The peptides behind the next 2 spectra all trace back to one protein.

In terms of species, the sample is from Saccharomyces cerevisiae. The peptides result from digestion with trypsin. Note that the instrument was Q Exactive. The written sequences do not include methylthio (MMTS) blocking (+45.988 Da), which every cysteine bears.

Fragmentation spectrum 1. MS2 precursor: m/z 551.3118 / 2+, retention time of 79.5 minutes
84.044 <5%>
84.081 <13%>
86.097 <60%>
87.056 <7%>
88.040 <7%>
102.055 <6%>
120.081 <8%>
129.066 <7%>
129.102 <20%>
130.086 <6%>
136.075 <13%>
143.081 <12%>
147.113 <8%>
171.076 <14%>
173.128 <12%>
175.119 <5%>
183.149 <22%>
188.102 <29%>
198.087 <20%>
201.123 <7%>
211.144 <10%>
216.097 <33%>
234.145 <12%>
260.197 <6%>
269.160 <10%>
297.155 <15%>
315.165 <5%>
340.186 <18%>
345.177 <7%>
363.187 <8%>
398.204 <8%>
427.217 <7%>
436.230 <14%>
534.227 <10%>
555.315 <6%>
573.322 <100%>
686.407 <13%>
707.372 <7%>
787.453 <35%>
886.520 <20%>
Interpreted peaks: 573.322 (y5), 86.097 (imm. L/I), 787.453 (y7), 216.097 (b2), 188.102 (a2), 183.149 (int. IP-CO), 886.520 (y8), 129.102 (y1-H2O), 198.087 (b2-H2O), 340.186 (int. PLE), 297.155 (b3-H2O), 84.081 (imm. K-NH3), 686.407 (y6), 173.128 (int. TV-CO), 234.145 (y2), 211.144 (int. IP), 147.113 (y1), 363.187 (y3), 398.204 (b4-H2O), 427.217 (int. PLES), 345.177 (y3-H2O), 87.056 (a1), 201.123 (int. TV), 555.315 (y5-H2O), 130.086 (y1-NH3), 102.055 (imm. E), 315.165 (b3), 84.044 (imm. E-H2O)
Proposed peptide: NTVTIPLESK (99%)

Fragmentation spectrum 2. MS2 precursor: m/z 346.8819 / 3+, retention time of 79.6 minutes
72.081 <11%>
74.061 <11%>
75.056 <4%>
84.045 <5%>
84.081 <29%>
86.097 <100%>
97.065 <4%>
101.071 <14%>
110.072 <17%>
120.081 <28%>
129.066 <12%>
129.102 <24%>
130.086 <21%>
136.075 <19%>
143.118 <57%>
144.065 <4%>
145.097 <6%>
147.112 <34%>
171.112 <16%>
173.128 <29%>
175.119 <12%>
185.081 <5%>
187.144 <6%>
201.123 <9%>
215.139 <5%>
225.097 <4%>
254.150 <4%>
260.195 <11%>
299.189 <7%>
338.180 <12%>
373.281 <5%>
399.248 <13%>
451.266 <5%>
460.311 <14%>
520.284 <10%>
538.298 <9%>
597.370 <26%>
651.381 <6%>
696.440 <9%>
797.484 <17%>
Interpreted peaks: 86.097 (imm. L/I), 143.118 (int. GI-CO), 147.112 (y1), 84.081 (imm. K-NH3), 173.128 (int. TV-CO), 597.370 (y5), 129.102 (y1-H2O), 130.086 (y1-NH3), 797.484 (y7), 110.072 (imm. H), 171.112 (int. GI), 460.311 (y4), 101.071 (a2), 399.248 (y7^2+), 129.066 (b2), 338.180 (int. TVH), 72.081 (imm. V), 260.195 (y2), 74.061 (y1^2+), 696.440 (y6), 201.123 (int. TV), 299.189 (y5^2+), 187.144 (y3^2+), 373.281 (y3), 215.139 (int. IT), 451.266 (int. ITVH), 225.097 (int. HS)
Proposed peptide: AGITVHSLIK (99%)

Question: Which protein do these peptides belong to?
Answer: Protein SLY1 (SLY1, P22213).

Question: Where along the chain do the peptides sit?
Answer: AGITVHSLIK (78-87), NTVTIPLESK (293-302).

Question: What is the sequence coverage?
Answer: 20 of 666 residues, which is 3%.